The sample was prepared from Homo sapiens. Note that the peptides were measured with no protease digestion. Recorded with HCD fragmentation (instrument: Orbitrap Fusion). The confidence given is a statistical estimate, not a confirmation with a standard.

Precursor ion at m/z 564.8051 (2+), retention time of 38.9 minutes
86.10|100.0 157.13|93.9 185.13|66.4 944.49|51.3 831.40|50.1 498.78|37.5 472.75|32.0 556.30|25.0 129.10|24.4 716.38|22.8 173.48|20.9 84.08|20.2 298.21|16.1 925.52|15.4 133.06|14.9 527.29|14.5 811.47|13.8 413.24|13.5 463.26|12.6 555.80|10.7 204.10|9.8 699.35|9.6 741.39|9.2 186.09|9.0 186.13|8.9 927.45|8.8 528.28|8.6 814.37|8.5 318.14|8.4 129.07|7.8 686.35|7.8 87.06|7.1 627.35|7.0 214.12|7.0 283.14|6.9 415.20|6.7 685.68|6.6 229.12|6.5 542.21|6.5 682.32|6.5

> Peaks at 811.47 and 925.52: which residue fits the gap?
The residue matching the gap of 114.05 is asparagine (N), residue mass 114.04.

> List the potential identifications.
ALLDGKNVNAGG, 99%

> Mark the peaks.
84.08	immonium K-NH3
86.10	immonium L/I
87.06	immonium N
129.07	int. AG
133.06	y2
157.13	a2
185.13	b2
186.09	y3-H2O
186.13	int. GK
204.10	y3
214.12	int. NV
229.12	int. LD
298.21	b3
318.14	y4
413.24	b4
415.20	int. DGKN
463.26	b9 2+
472.75	y10 2+
498.78	b10 2+
527.29	b11 2+
555.80	parent-H2O 2+
556.30	parent-NH3 2+
699.35	y8-NH3
716.38	y8
811.47	b8
814.37	y9-NH3
831.40	y9
925.52	b9
927.45	y10-NH3
944.49	y10

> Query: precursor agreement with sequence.
The expected m/z is 564.8040, making the error +1.9 ppm.